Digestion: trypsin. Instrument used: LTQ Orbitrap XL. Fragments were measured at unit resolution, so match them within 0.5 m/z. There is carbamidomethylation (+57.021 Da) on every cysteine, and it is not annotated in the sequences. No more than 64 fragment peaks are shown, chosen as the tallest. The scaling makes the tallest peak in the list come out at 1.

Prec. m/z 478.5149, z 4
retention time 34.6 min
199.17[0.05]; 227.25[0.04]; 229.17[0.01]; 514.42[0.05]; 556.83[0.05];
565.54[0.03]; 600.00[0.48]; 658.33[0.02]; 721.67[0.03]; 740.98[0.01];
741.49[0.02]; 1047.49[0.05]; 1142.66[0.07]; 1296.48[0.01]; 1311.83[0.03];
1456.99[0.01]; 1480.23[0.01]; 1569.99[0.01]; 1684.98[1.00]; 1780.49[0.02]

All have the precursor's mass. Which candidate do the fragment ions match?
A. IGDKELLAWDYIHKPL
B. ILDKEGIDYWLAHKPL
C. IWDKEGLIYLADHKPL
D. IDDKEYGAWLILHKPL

B. Ion types: b and y; matched: 3 for A, 10 for B, 3 for C and 2 for D.

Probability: 0.99
Peak annotations: y2 229.17, y5 565.54, y8²⁺ 514.42, y9 1142.66, y12²⁺ 721.67, y13 1569.99, y14 1684.98, y15³⁺ 600.00, b2 227.25, b9 1047.49, a2 199.17, a7 741.49